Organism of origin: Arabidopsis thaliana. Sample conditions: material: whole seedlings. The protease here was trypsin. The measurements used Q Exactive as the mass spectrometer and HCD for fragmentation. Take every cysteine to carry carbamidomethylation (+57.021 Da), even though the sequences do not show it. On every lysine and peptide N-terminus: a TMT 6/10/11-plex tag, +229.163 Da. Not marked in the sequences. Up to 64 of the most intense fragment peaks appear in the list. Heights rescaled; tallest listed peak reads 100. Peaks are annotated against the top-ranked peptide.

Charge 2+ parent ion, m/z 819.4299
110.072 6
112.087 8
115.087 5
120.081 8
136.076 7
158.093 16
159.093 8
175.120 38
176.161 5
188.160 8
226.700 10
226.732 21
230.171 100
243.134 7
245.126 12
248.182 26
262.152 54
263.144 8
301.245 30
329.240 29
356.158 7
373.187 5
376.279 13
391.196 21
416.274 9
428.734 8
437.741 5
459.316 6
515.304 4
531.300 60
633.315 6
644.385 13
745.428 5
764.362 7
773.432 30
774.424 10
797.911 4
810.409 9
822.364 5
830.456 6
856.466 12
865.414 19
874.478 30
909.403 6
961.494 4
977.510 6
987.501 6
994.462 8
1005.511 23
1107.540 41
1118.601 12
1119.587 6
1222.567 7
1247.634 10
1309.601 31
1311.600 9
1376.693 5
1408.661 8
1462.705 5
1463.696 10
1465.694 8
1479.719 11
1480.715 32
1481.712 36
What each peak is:
m/z 175.120: y1
m/z 262.152: y2
m/z 391.196: y3
m/z 764.362: y6
m/z 865.414: y7
m/z 994.462: y8
m/z 1107.540: y9
m/z 1222.567: y10
m/z 1309.601: y11
m/z 329.240: b1
m/z 416.274: b2
m/z 531.300: b3
m/z 644.385: b4
m/z 773.432: b5
m/z 874.478: b6
m/z 1005.511: b7
m/z 1118.601: b8
m/z 1247.634: b9
m/z 1376.693: b10
m/z 158.093: y1-NH3
m/z 245.126: y2-NH3
m/z 373.187: y3-H2O
m/z 856.466: b6-H2O
m/z 987.501: b7-H2O
m/z 301.245: a1
m/z 745.428: a5
m/z 977.510: a7
m/z 810.409: prec-H2O(2+)
m/z 243.134: int LE
m/z 112.087: imm. R-NH3
m/z 230.171: cleaved tag
m/z 774.424: b5 13C
m/z 1119.587: b8 13C
Possible sequences:
1) VSDLETMLEESR (confident)
Modifications: only the fixed ones; Formula: C65[13C]4H117N16[15N]O26S; Intensity explained: 69%; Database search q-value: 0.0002; Measured neutral mass: 1636.845 Da; Order taken from the database: none